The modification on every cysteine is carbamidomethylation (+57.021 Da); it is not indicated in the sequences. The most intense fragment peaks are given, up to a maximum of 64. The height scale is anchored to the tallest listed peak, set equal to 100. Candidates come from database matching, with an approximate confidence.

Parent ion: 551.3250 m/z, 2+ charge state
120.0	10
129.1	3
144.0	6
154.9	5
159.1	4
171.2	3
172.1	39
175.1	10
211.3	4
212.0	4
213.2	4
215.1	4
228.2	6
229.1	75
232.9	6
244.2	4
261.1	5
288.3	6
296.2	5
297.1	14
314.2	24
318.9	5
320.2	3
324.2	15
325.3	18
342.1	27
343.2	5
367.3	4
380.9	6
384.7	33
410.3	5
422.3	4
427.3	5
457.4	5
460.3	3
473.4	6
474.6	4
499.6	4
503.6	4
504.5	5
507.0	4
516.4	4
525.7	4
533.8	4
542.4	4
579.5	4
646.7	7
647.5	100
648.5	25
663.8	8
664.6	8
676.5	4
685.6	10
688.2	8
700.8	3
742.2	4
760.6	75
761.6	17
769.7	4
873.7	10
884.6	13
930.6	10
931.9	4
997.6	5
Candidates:
#1 NGGILPYVLR [confident]
Formula: C51H84N14O13
Precursor mass error: +1.1 ppm
Matched intensity: 64%
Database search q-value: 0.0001
Measured neutral mass: 1100.635 Da
Assignments:
647.5 → y5
760.6 → y6
229.1 → b3
172.1 → b2
342.1 → b4
648.5 → y5 iso1
314.2 → a4
325.3 → b4-NH3
761.6 → y6 iso1
324.2 → b4-H2O or y5++
175.1 → y1
930.6 → y8
873.7 → y7
144.0 → a2
288.3 → y2
427.3 → a5
154.9 → b2-NH3
212.0 → b3-NH3

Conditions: The specimen is from Methylorubrum extorquens PA1. Sample details: strain: PA1; material: bacterial cells. Peptides were generated by digestion with trypsin. Spectra were acquired by HCD fragmentation; the instrument was Orbitrap Fusion. Fragment m/z values are accurate only to about 0.5.